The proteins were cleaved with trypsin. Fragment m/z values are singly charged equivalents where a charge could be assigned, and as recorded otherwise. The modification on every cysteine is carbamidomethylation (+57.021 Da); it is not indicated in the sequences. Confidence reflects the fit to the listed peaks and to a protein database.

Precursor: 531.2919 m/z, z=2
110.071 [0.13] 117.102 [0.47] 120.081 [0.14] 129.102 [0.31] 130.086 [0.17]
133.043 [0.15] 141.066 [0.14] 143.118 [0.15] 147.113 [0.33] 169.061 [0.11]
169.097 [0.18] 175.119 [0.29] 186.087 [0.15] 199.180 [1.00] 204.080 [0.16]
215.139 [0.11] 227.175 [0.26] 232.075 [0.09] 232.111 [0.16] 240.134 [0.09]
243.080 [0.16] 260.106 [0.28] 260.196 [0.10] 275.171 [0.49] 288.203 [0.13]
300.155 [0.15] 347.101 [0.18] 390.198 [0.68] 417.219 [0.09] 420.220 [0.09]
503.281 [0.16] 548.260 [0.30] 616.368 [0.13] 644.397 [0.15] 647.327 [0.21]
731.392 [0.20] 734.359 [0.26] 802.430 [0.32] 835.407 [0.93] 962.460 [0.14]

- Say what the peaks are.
  175.119 is y1 +R | 417.219 is y3 +NQ | 548.260 is y4 +M | 647.327 is y5 +V | 734.359 is y6 +S | 835.407 is y7 +T | 227.175 is b2 +LI | 199.180 is a2

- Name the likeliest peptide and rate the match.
  LITSVMNQR (confidence 99%)

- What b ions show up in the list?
  b2.